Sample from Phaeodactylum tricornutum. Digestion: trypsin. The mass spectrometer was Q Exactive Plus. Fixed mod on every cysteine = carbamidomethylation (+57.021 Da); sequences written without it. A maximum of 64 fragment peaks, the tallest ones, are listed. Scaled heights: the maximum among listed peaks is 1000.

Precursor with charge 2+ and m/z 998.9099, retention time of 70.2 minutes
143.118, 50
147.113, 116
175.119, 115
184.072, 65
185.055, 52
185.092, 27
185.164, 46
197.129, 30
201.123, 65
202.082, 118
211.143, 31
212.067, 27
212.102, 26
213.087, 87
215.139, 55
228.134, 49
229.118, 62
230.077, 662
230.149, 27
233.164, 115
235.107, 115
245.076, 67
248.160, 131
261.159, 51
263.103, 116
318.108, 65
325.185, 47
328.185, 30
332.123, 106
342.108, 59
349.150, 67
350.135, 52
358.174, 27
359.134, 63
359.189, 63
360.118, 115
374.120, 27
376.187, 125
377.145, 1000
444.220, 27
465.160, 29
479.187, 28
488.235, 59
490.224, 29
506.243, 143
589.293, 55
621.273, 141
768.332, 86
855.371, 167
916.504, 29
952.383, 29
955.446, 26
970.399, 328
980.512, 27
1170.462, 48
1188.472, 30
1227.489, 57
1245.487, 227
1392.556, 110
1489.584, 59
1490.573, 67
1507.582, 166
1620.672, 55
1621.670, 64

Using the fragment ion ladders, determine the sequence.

A neutral mass of 1995.805 Da follows from the precursor at m/z 998.9099 with charge 2+.

y-ion series, C-terminus onward, starting at 19.018 (water plus a proton):
y1 147.113: +128.095 = K
y2 248.160: +101.047 = T
y4 506.243: +258.083 = a gap consistent with E + E
y5 621.273: +115.030 = D
y6 768.332: +147.059 = F
y7 855.371: +87.039 = S
y8 970.399: +115.028 = D
y(n) 1188.472: +218.073 = maybe A + M(+15.99), or M + S; order not shown
y(n) 1245.487: +57.015 = G
y(n) 1392.556: +147.069 = F
y(n) 1507.582: +115.026 = D
y(n) 1620.672: +113.090 = L/I
Last y -> MH+ (whole peptide): 376.14 = a stretch that the mass alone does not identify

b series from the N-terminal end, starting value H+ (1.007):
b2 230.077: +229.070 = maybe D + N; order not shown
b3 377.145: +147.068 = F
b4 490.224: +113.079 = L/I

Sequence with mass gaps: (229.070 Da)FLDFG(218.073 Da)DSFD(258.083 Da)TK. Mass does not tell L from I, so L stands for either.

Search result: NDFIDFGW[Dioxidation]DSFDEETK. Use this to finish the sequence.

The gap of 229.070 is ND, calculated 229.070.
The gap of 218.073 is W[Dioxidation], calculated 218.069.
The gap of 258.083 is EE, calculated 258.085.
The peptide's calculated mass is 1995.801 Da.

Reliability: 90%
Identified fragments:
ion	m/z
y1	147.113
internal ID-28	201.123
a2	202.082
b2-18	212.067
internal ID	229.118
b2	230.077
y2-18	230.149
internal FI-28	233.164
internal SF	235.107
internal DE	245.076
y2	248.160
internal FI	261.159
internal DF	263.103
internal DSF-18	332.123
a3	349.150
internal DSF	350.135
b3-18	359.134
y3-18	359.189
b3-17	360.118
internal DEE	374.120
internal DFI	376.187
b3	377.145
internal DSFD	465.160
y4-18	488.235
b4	490.224
y4	506.243
y5	621.273
y6	768.332
y7	855.371
y8-18	952.383
y8	970.399
y9-18	1170.462
y9	1188.472
y10-18	1227.489
y10	1245.487
y11	1392.556
y12-18	1489.584
y12	1507.582
y13	1620.672
y13 iso1	1621.670